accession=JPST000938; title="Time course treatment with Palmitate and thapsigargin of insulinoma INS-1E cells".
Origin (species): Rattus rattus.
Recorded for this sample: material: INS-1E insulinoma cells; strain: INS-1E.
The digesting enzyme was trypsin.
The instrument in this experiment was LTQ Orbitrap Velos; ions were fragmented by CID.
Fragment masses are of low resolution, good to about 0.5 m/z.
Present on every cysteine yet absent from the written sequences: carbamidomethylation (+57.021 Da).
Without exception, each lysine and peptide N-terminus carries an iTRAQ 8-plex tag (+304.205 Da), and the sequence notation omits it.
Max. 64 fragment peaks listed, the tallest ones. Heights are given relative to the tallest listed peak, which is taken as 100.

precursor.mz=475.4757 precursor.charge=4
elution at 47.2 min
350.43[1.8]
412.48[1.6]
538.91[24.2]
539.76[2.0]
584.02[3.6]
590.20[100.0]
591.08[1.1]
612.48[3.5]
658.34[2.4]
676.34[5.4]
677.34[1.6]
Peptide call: QLHDDYFYHDEL, 90%
Elemental formula: C80[13C]7H119N20[15N]O27
Bonds covered: 3 of 11
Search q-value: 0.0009
Residues whose order the peaks leave open: Q1-Y6, Y8-E11
What each peak is:
350.43[1.8] [?]
412.48[1.6] [?]
538.91[24.2] [b6^2]
539.76[2.0] [?]
584.02[3.6] [?]
590.20[100.0] [b11^3]
591.08[1.1] [?]
612.48[3.5] [b7^2]
658.34[2.4] [y5-18]
676.34[5.4] [y5]
677.34[1.6] [y5 13C]